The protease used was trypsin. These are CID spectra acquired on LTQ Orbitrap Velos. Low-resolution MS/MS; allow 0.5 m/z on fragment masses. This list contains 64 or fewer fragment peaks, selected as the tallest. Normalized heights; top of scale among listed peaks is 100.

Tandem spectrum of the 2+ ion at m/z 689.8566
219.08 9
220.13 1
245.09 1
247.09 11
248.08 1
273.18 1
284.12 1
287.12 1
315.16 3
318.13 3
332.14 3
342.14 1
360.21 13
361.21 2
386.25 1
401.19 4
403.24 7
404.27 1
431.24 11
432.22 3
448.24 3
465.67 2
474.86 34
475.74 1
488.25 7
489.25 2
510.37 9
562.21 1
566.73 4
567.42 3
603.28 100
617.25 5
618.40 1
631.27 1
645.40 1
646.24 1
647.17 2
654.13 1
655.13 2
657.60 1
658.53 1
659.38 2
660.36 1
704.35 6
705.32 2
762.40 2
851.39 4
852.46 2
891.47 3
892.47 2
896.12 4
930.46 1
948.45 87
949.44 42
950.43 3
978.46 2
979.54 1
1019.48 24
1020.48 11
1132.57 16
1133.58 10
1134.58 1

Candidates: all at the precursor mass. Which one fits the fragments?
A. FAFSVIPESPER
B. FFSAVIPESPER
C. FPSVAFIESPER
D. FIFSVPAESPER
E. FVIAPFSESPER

Candidate E.

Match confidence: 99%
Fragment assignments: 219.08 [a2], 247.09 [b2], 332.14 [a3], 360.21 [b3], 361.21 [b3 iso1], 401.19 [y3], 403.24 [a4], 431.24 [b4], 432.22 [b4 iso1], 474.86 [y8^2+], 488.25 [y4], 489.25 [y4 iso1], 510.37 [b5-18 or y9^2+], 566.73 [y10^2+], 617.25 [y5], 618.40 [y5 iso1], 704.35 [y6], 705.32 [y6 iso1], 851.39 [y7], 852.46 [y7 iso1], 891.47 [b8], 892.47 [b8 iso1], 948.45 [y8], 949.44 [y8 iso1], 1019.48 [y9], 1020.48 [y9 iso1], 1132.57 [y10], 1133.58 [y10 iso1]